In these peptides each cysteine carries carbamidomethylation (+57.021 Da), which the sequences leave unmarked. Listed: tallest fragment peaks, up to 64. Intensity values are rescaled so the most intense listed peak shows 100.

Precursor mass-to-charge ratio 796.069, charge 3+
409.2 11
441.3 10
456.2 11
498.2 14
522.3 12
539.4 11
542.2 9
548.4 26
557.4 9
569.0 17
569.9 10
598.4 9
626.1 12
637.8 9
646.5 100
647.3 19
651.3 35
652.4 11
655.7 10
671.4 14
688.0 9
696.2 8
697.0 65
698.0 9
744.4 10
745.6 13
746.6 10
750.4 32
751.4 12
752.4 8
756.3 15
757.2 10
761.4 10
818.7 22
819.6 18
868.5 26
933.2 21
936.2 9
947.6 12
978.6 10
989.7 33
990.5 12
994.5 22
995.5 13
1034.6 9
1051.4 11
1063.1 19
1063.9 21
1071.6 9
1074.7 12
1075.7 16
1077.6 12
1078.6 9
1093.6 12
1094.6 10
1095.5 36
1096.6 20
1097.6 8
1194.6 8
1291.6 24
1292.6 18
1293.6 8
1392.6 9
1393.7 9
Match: AHIEFGEPITPSEDLVELFSR [99%]
PTMs: none
Chemical formula: C108H164N26O35
Calculated monoisotopic mass: 2385.1852 Da
Bonds covered: 10 of 20
Species: Trypanosoma cruzi
Stretches of unproven order: A1-P8, S12-E13, D14-L15, S20-R21
Ion assignments: y3 (409.2), b8++ (441.3), y4 (522.3), b10-H2O++ (539.4), b10++ (548.4), y11++ (646.5), y5 (651.3), y5 M+1 (652.4), y12++ (697.0), y6 (750.4), y6 M+1 (751.4), a7 (756.3), b16++ (868.5), b17++ (933.2), y8 (978.6), b18++ (989.7), b9 (994.5), b9 M+1 (995.5), b19++ (1063.1), b10-H2O (1077.6), b10-H2O M+1 (1078.6), b10 (1095.5), b10 M+1 (1096.6), y10 (1194.6), y11 (1291.6), y11 M+1 (1292.6), y12 (1392.6), y12 M+1 (1393.7)

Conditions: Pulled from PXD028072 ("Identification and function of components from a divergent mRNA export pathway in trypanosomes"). Taxon: Trypanosoma cruzi Dm28c. The study looks for protein interactors of the mRNA export factors TcSub2 and TceIF4AIII in Trypanosoma cruzi, to find new parts of the trypanosome mRNA maturation and export machinery. Each bait purification is paired with a wild-type control purification. The sample: strain: Dm28c; genotype: wild type. The protein sample was treated with trypsin for digestion. The instrument used was LTQ Orbitrap XL ETD. Fragment tolerance: 0.5 m/z.